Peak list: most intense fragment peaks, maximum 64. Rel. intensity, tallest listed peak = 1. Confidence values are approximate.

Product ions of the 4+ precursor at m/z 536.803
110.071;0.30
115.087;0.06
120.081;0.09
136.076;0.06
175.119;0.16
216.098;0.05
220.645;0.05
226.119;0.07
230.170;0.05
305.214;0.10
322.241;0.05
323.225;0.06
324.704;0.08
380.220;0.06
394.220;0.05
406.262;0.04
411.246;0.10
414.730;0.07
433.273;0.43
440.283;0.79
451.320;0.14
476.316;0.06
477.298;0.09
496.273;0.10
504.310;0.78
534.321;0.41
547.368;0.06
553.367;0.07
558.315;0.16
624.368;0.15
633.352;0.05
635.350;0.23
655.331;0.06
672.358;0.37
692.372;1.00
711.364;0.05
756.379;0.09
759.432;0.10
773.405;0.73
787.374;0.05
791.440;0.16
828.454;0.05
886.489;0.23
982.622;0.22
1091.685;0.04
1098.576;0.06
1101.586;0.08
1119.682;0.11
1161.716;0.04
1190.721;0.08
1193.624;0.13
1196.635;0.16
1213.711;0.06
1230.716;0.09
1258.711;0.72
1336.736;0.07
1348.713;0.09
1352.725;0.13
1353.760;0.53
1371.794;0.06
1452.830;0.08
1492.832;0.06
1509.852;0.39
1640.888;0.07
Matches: {"(tmtpro)-QAPTPSQSPAAQGPAK(tmtpro)": "very likely"}
Modified residues: a TMTpro tag on the N-terminus and a TMTpro tag on K16
Elemental formula: C81[13C]14H156N22[15N]4O29
Matched intensity: 24%
Bonds covered: 5 of 15
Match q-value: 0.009
Protein: Protein piccolo (Pclo, Q9JKS6)
Marked peaks:
110.071;0.30 = none
115.087;0.06 = none
120.081;0.09 = none
136.076;0.06 = none
175.119;0.16 = none
216.098;0.05 = none
220.645;0.05 = none
226.119;0.07 = int GPA
230.170;0.05 = none
305.214;0.10 = intact tag
322.241;0.05 = none
323.225;0.06 = none
324.704;0.08 = none
380.220;0.06 = none
394.220;0.05 = none
406.262;0.04 = none
411.246;0.10 = none
414.730;0.07 = none
433.273;0.43 = b(1)
440.283;0.79 = none
451.320;0.14 = y(1)
476.316;0.06 = a(2)
477.298;0.09 = none
496.273;0.10 = none
504.310;0.78 = b(2)
534.321;0.41 = none
547.368;0.06 = none
553.367;0.07 = none
558.315;0.16 = none
624.368;0.15 = none
633.352;0.05 = none
635.350;0.23 = none
655.331;0.06 = none
672.358;0.37 = none
692.372;1.00 = none
711.364;0.05 = none
756.379;0.09 = none
759.432;0.10 = none
773.405;0.73 = none
787.374;0.05 = none
791.440;0.16 = none
828.454;0.05 = none
886.489;0.23 = b(6)
982.622;0.22 = none
1091.685;0.04 = none
1098.576;0.06 = none
1101.586;0.08 = b(8)
1119.682;0.11 = none
1161.716;0.04 = none
1190.721;0.08 = none
1193.624;0.13 = none
1196.635;0.16 = none
1213.711;0.06 = none
1230.716;0.09 = none
1258.711;0.72 = y(10)
1336.736;0.07 = none
1348.713;0.09 = none
1352.725;0.13 = none
1353.760;0.53 = none
1371.794;0.06 = none
1452.830;0.08 = none
1492.832;0.06 = none
1509.852;0.39 = none
1640.888;0.07 = y(14)

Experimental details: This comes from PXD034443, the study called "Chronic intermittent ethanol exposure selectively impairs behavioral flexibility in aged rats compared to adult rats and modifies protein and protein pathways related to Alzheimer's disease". Sample: Rattus norvegicus. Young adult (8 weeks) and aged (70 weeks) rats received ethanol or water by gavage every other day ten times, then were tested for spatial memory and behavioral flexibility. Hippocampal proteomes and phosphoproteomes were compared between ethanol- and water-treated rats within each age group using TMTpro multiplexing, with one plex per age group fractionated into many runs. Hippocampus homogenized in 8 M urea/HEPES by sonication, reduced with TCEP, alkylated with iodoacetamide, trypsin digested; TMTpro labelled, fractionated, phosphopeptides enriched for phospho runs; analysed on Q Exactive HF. Sample conditions: material: hippocampus; time: aged (70 weeks old at start); tmt mix: ethanol gavage and water gavage rats; fraction: 1. The protease here was trypsin. Acquisition was done on Q Exactive HF.